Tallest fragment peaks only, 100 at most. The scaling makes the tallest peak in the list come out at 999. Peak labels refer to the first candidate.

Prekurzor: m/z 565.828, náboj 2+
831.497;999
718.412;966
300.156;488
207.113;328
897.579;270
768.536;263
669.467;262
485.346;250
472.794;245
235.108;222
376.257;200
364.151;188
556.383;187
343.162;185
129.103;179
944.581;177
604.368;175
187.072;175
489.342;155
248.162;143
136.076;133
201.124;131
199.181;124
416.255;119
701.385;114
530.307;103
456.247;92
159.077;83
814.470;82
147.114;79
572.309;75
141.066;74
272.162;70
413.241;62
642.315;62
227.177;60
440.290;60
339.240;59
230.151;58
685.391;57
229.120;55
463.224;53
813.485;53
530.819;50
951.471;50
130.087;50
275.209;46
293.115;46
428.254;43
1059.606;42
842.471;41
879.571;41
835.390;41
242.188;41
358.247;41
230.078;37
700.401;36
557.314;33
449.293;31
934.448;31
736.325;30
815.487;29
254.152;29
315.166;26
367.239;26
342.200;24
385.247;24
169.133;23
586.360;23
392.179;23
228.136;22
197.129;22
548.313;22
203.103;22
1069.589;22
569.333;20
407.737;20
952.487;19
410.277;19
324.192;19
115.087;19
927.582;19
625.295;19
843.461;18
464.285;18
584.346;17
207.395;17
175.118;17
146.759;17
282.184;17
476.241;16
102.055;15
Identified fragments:
- 831.497: y7
- 718.412: y6
- 300.156: b3
- 472.794: y8²⁺
- 376.257: y3
- 343.162: int. LND
- 129.103: y1-H2O
- 944.581: y8
- 604.368: y5
- 187.072: b2
- 489.342: y4
- 248.162: y2
- 201.124: int. DI-CO
- 199.181: int. IL-CO
- 416.255: y7²⁺
- 701.385: y6-NH3
- 530.307: y9²⁺
- 456.247: int. DILN
- 159.077: a2
- 814.470: y7-NH3
- 147.114: y1
- 272.162: a3
- 413.241: b4
- 642.315: b6
- 227.177: int. IL
- 230.151: y2-H2O
- 229.120: int. DI
- 813.485: y7-H2O
- 130.087: y1-NH3
- 1059.606: y9
- 242.188: int. IK
- 358.247: y3-H2O
- 230.078: int. ND
- 700.401: y6-H2O
- 557.314: precursor-NH3²⁺
- 385.247: a4
- 586.360: y5-H2O
- 228.136: int. LN
- 407.737: y7-NH3²⁺
- 464.285: y8-NH3²⁺
Match: ADILNDIKTK
Posterior probability: 0.99
Elemental formula: C49H87N13O17; Explained intensity: 63%; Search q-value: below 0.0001; Source protein: ATP synthase subunit alpha (atpA, Q72E02); Protein positions: 469-478; Observed mass: 1129.641 Da
Looks chimeric with: AYEVLAPLKK, charge 2, m/z 566.35; its peaks: b2 235.108, y2 275.209, b3 364.151, b4 463.224, y4 485.346, y5 556.383, y6 669.467, y7 768.536, y8 897.579

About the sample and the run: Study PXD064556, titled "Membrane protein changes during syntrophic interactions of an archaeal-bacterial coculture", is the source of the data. The study's record names Nitratidesulfovibrio vulgaris str. Hildenborough and Methanococcus maripaludis S2. Conditions of this sample: material: whole cells; medium: CCMA medium, anaerobic, 37 °C; time: stationary phase. The peptides result from digestion with trypsin. For these measurements the instrument was Orbitrap Exploris 480 and fragmentation was done by HCD.